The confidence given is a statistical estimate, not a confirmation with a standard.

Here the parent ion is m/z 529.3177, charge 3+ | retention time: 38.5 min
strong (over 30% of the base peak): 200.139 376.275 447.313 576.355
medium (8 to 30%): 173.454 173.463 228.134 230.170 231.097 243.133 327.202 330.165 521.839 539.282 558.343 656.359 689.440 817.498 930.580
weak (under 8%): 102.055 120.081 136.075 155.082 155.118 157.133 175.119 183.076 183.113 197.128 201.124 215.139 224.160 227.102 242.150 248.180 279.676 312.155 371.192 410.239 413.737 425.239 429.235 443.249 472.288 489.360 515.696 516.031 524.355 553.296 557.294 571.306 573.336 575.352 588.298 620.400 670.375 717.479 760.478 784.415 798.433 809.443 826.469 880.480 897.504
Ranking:
1. NLVTEVLGALEAK[TMT6plex] (99%)
Molecular formula: C68[13C]4H125N16[15N]O22; Precursor mass error: +1.5 ppm; Cleavages seen: 10 of 12; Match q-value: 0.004; Taxon: Homo sapiens; Order not shown by the fragments: N1-L2, T4-E5
Matched peaks: 102.055 [E immonium], 183.113 [internal-VT-H2O], 200.139 [a(2)], 201.124 [internal-VT], 215.139 [internal-LE-CO], 224.160 [y(2) 2+], 228.134 [b(2)], 230.170 [intact tag], 231.097 [internal-TE], 242.150 [internal-LGA], 243.133 [internal-LE], 279.676 [y(3)-H2O 2+], 312.155 [internal-VTE-H2O], 327.202 [b(3)], 330.165 [internal-VTE], 371.192 [internal-GALE], 376.275 [y(1)], 410.239 [b(4)-H2O], 429.235 [internal-VTEV], 443.249 [internal-LVTE], 447.313 [y(2)], 539.282 [b(5)-H2O], 557.294 [b(5)], 558.343 [y(3)-H2O], 576.355 [y(3)], 656.359 [b(6)], 689.440 [y(4)], 760.478 [y(5)], 809.443 [b(8)-NH3], 817.498 [y(6)], 826.469 [b(8)], 880.480 [b(9)-NH3], 897.504 [b(9)], 930.580 [y(7)]

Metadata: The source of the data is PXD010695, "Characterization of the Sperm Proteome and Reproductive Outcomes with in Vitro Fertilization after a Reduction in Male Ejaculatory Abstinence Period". Organism of origin: Homo sapiens. Recorded for this sample: material: sperm from semen; clinical group: normal. Digest: trypsin. Peptides were fragmented with HCD and the spectra were recorded on Orbitrap Fusion.